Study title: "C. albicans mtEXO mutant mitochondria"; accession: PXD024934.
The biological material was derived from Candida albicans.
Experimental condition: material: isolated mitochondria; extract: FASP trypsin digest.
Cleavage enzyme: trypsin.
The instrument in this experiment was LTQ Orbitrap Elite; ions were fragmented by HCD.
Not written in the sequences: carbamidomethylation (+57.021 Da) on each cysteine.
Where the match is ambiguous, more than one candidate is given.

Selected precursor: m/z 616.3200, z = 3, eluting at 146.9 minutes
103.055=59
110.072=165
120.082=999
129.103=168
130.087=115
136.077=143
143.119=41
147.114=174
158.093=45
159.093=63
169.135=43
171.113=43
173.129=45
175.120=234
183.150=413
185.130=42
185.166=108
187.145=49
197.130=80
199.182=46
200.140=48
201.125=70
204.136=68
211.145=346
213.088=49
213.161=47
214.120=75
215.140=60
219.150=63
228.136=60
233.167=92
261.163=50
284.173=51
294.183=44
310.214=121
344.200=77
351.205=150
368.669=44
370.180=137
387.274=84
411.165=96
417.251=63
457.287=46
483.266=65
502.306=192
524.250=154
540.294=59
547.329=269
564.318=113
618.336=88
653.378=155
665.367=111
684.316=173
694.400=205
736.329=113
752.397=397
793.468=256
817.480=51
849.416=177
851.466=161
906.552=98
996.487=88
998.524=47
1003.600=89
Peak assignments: 110.072 immonium H, 120.082 immonium F, 158.093 y1-17, 175.120 y1, 368.669 b7^2, 411.165 b4, 417.251 y3, 524.250 b5, 564.318 y4, 665.367 y5, 736.329 b7, 752.397 y6, 849.416 b8, 851.466 y7, 996.487 b9
Peptide call: GTHDLPDLFVSTFIER
Posterior probability: 99%
Molecular formula: C84H127N21O26
Matched intensity: 37%
Backbone bonds with an ion: 10 of 15
Protein match: Chs6p (CHS6, A0A1D8PR92)
Protein positions: 362-377
Protein's organism: Candida albicans
Precursor neutral mass: 1845.938 Da
Order not fixed by the main ion series: G1-D4, P6-D7, I14-E15